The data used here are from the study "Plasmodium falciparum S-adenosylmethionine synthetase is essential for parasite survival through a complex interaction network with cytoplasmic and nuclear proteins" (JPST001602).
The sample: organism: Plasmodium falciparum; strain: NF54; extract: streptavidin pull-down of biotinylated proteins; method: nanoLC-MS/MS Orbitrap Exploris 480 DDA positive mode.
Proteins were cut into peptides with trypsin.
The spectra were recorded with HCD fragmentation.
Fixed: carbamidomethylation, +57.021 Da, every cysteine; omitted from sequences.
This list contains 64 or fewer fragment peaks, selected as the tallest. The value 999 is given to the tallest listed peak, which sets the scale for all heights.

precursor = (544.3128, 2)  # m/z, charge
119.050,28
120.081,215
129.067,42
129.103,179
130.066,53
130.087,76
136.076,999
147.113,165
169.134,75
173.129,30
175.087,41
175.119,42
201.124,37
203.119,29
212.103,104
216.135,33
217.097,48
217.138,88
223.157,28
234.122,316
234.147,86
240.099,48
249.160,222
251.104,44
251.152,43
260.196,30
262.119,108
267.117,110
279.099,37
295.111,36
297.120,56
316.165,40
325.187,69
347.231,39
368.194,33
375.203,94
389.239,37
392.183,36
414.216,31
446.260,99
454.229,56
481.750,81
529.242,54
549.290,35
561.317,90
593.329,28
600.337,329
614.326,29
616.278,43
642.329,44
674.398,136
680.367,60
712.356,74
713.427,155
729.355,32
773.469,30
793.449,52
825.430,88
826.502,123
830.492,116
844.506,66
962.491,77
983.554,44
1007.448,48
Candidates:
1. NFLLPNIEK, confident
Chemical formula: C51H82N12O14
Theoretical neutral mass: 1086.6073 Da
Backbone bonds with an ion: 5 of 8
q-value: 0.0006
Order not fixed by the main ion series: N1-F2, P5-N6, I7-E8
Peaks accounted for:
y1	147.113
y3	389.239
y5	600.337
y6	713.427
y7	826.502
b2	262.119
b3	375.203
y1-H2O	129.103
y1-NH3	130.087
a2	234.122
internal LPN	325.187
internal PNIE	454.229
F immonium	120.081
Probable second peptide in the scan: M(+15.99)FLSFPTTK (2+, m/z 544.28): b2 295.111, y4 446.260, y5 593.329, y6 680.367, y7 793.449